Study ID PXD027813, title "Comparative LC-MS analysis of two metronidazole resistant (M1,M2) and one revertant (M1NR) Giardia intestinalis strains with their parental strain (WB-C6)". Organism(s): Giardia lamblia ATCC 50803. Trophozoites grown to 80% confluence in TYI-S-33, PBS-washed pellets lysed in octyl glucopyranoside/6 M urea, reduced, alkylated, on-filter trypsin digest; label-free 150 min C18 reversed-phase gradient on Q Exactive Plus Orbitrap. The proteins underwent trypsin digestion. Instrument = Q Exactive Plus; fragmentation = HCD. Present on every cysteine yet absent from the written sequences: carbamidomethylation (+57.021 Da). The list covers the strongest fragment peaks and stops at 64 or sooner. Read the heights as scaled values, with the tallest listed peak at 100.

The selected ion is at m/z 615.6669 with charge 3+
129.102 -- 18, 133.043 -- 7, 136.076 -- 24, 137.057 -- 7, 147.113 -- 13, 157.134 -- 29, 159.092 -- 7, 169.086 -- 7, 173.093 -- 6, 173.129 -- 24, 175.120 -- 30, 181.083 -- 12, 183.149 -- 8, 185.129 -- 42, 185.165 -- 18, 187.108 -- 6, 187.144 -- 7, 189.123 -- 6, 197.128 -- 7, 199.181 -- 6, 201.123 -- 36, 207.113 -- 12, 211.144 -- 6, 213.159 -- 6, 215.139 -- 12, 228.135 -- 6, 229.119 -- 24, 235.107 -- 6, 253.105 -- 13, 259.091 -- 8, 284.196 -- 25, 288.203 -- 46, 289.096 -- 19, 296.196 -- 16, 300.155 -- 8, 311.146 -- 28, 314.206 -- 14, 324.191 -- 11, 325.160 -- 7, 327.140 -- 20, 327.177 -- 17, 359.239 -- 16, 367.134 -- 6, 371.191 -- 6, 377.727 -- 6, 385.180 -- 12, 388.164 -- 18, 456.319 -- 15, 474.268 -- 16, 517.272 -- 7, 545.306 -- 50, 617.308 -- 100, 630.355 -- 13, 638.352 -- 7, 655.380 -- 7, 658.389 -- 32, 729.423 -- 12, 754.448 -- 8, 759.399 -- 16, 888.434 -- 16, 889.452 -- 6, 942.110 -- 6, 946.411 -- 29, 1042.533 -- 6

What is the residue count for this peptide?
It has 18 residues.

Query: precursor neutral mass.
The calculation (m/z − 1.00728) × 3 returns 1843.979 Da.

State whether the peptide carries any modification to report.
Modifications to report: none.

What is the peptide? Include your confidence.
AIVIAESFGNNAIADALR
Reliability: firm
Also possible: n/a

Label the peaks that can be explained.
y5: 545.31
y2: 288.20
b2: 185.13
y6: 658.39
y1: 175.12
a2: 157.13
b3: 284.20
y4: 474.27
y3: 359.24
y7: 729.42
int(IAD): 300.16
int(AIAD): 371.19

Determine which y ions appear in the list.
y1, y2, y3, y4, y5, y6 and y7.